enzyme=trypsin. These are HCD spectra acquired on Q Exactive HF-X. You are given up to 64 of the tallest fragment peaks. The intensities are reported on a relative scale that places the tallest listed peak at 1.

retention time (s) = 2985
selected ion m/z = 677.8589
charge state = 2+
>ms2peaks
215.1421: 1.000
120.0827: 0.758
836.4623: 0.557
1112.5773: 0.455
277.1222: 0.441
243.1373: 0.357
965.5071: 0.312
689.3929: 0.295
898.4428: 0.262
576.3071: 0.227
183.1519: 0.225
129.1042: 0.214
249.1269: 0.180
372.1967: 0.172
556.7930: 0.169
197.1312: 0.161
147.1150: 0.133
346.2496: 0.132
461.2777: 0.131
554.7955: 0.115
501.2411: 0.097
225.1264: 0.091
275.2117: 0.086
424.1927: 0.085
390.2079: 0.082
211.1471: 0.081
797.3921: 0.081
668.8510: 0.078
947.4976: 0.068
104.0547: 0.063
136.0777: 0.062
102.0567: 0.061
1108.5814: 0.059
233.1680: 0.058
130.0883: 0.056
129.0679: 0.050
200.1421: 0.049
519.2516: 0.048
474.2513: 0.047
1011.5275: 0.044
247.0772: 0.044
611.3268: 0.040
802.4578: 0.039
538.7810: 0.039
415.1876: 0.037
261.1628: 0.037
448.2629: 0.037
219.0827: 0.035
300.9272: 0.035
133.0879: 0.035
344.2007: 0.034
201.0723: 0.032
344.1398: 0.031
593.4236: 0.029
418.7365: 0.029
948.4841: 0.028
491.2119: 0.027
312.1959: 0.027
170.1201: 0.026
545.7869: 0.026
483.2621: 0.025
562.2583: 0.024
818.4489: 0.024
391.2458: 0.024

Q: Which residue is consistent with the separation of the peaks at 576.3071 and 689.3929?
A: Observed 113.0858, residue mass 113.0841, matched to leucine or isoleucine (L/I).

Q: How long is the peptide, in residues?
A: Number of residues: 11.

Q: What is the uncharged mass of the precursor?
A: Applying (m/z − 1.00728) × 2 yields 1353.703 Da.

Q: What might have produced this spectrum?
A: {"EIFEFIDDAKK": "99%"}

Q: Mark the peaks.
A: 102.06 a1, 120.08 imm(F), 129.10 y1-H2O, 130.09 y1-NH3, 147.12 y1, 200.14 internal AK, 215.14 a2, 225.13 b2-H2O, 233.17 internal IF-CO, 243.14 b2, 249.13 internal FE-CO, 261.16 internal IF, 275.21 y2, 277.12 internal FE, 346.25 y3, 372.20 b3-H2O, 390.21 b3, 415.19 internal IDDA, 418.74 y7 2+, 424.19 internal FEF, 461.28 y4, 474.25 y8-H2O 2+, 483.26 y8 2+, 501.24 b4-H2O, 519.25 b4, 556.79 y9 2+, 576.31 y5, 668.85 precursor-H2O 2+, 689.39 y6, 818.45 y7-H2O, 836.46 y7, 947.50 y8-H2O, 948.48 y8-NH3, 965.51 y8, 1112.58 y9
Looks chimeric with: MDPITGEYGPFK/2 at m/z 677.83, with 247.08 b2, 448.26 y4, 611.33 y5, 797.39 y7, 898.44 y8, 1011.53 y9, 1108.58 y10